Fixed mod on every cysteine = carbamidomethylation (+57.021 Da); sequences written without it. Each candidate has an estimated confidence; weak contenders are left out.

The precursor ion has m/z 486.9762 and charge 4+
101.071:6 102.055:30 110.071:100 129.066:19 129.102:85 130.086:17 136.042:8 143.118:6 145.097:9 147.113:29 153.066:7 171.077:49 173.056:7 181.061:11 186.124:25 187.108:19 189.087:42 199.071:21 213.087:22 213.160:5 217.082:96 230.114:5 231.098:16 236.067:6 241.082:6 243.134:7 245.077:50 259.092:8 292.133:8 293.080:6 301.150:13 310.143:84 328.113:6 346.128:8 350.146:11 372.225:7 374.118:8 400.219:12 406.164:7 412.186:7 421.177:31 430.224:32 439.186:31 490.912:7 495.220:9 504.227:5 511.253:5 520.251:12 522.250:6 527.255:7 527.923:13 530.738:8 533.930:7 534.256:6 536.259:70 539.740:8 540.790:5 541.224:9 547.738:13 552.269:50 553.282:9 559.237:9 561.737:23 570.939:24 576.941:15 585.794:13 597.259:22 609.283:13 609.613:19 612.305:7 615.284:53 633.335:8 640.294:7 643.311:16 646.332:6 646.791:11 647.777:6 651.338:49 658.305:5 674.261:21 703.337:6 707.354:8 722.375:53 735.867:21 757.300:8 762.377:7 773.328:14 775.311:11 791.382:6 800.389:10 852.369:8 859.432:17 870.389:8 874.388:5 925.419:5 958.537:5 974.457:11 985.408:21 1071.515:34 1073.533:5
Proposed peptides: {"TDEEGKDVPDHAVLEM(diox)K": "high, 90%"}
PTMs: dioxidation on M16; Formula: C80H129N21O33S; Calculated mass: 1943.8782 Da; Precursor mass error: -1.3 ppm; Share of listed intensity explained: 73%; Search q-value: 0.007; Source protein: Heterogeneous nuclear ribonucleoprotein U-like protein 1 (HNRNPUL1, Q9BUJ2); Position in protein: 546-562; Order taken from the database: none
Marked peaks: 110.071: imm(H); 217.082: b2; 129.102: y1-H2O; 310.143: y2; 536.259: y9 2+; 615.284: y16 3+; 722.375: y6; 552.269: y4; 245.077: internal-DE; 651.338: y5; 189.087: a2; 1071.515: y9; 430.224: y7 2+; 421.177: y3-H2O; 439.186: y3; 102.055: imm(E); 147.113: y1; 186.124: internal-GK; 213.087: internal-PD; 199.071: b2-H2O; 735.867: y13 2+; 859.432: y7; 130.086: y1-NH3; 643.311: y11 2+; 231.098: internal-EE-CO; 576.941: y15 3+; 301.150: internal-GKD; 585.794: y10 2+; 520.251: internal-PDHAV; 400.219: internal-GKDV; 350.146: internal-PDH; 775.311: b7; 974.457: y8; 800.389: y14 2+; 707.354: y12 2+; 374.118: internal-DEE; 757.300: b7-H2O; 259.092: internal-EE; 292.133: y2-H2O; 346.128: b3; 633.335: y5-H2O; 490.912: y13 3+; 533.930: y14 3+; 243.134: internal-LE; 527.255: y9-H2O 2+; 406.164: internal-LEM(diox); 791.382: y14-H2O 2+; 534.256: y4-H2O; 328.113: b3-H2O; 241.082: internal-EE-H2O; 293.080: internal-EM(diox); 647.777: b12 2+; 874.388: b8; 213.160: internal-VL

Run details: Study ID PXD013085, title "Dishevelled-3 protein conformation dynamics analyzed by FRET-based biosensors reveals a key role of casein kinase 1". Source organism: Homo sapiens. Recorded for this sample: strain: HEK293; material: immunoprecipitated FLAG-DVL3 gel band from cells; genotype: FLAG-DVL3 overexpression; extract: TiO2 phosphopeptide enrichment; method: nanoLC-MS/MS DDA HCD, 65 min gradient. Enzymatic digestion was performed using trypsin. The fragmentation method was HCD.